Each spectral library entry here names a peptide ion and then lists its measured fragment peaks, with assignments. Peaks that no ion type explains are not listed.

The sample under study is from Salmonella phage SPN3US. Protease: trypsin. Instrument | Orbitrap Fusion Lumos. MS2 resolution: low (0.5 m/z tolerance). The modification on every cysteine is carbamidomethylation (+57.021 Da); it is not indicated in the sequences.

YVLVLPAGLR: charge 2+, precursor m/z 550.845
157.23	11	y1-H2O+
175.24	10	y1+
235.27	93	a2+
257.28	7	y5++
263.23	63	b2+
313.71	8	y6++
376.30	40	b3+
377.26	4	b3+ M+1
416.33	4	y4+
447.39	8	a4+
475.37	15	b4+
496.41	8	y5-NH3+
513.37	81	y5+
514.28	6	y5+ M+1
588.42	10	b5+
626.47	62	y6+
627.50	5	y6+ M+1
725.55	51	y7+
726.47	5	y7+ M+1
838.58	100	y8+
839.65	11	y8+ M+1
937.67	5	y9+
Certainty: 99%